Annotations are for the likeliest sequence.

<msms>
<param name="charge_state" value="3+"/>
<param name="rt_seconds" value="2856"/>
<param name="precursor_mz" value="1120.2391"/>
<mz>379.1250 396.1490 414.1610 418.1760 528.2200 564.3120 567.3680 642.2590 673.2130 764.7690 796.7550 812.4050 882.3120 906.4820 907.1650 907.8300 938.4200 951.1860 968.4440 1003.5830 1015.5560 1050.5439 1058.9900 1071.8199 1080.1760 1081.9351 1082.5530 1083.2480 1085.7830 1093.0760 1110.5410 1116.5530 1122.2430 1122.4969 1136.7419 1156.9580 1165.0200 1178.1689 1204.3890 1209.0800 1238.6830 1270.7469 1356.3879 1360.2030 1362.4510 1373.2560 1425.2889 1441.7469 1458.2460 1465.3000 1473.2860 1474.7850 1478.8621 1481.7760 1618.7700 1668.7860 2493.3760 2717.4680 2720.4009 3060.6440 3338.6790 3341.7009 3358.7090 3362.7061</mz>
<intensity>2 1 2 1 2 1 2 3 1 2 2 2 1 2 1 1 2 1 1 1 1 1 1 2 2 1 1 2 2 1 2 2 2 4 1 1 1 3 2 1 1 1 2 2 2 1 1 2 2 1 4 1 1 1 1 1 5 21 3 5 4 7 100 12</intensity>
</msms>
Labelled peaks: none
ID: no reliable match

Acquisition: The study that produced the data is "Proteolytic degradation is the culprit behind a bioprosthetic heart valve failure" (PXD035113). The sample was taken from Homo sapiens. Digestion was done with trypsin. The instrument in this experiment was maXis.